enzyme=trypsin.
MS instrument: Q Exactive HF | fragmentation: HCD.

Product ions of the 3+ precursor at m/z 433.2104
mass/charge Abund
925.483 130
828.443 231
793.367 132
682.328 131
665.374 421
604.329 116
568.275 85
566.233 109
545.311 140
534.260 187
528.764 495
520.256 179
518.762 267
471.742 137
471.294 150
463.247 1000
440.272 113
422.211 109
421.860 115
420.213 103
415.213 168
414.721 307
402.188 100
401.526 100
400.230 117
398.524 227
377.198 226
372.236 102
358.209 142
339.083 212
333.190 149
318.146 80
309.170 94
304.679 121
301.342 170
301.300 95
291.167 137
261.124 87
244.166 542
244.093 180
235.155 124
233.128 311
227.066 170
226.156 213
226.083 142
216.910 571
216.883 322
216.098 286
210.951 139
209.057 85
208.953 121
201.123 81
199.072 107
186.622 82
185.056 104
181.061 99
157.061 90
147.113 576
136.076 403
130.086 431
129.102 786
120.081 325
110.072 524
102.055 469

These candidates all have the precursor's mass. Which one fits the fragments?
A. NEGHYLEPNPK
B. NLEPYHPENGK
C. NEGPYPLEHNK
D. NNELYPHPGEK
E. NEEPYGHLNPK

E: NEEPYGHLNPK.

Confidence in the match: 99%
Matched peaks: immonium E (102.055) | immonium H (110.072) | y_1-H2O (129.102) | y_1-NH3 (130.086) | immonium Y (136.076) | y_1 (147.113) | a_2 (216.098) | b_2-H2O (226.083) | y_2-H2O (226.156) | b_2-NH3 (227.066) | int. PY-CO (233.128) | b_2 (244.093) | y_2 (244.166) | int. PY (261.124) | y_5++ (304.679) | y_8+++ (309.170) | int. PYG (318.146) | y_6++ (333.190) | y_3 (358.209) | y_7++ (414.721) | int. GHLN (422.211) | y_8++ (463.247) | y_4 (471.294) | y_9-H2O++ (518.762) | y_6 (665.374) | int. PYGHLN (682.328) | y_7 (828.443) | y_8 (925.483)